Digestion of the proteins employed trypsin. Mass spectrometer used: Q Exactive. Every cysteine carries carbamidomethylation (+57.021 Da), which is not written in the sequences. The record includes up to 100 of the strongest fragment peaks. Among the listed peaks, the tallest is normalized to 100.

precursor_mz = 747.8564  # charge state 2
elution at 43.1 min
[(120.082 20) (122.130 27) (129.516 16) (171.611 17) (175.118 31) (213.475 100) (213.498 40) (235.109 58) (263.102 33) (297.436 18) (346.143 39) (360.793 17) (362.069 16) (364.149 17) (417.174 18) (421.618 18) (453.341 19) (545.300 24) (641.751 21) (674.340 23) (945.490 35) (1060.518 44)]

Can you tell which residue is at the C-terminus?
Arginine, written R.

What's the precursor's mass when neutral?
It is 1493.698 Da, since (m/z − 1.00728) × 2 gives that value.

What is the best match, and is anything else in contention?
DFTADGTIEAAEVR, very strong

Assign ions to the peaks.
immonium F	120.082
y1	175.118
a2	235.109
b2	263.102
b3-H2O	346.143
b3	364.149
b4-H2O	417.174
y5	545.300
y6	674.340
y9	945.490
y10	1060.518

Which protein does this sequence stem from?
Proline--tRNA ligase (proS, P9WFT9), residues 390 to 403.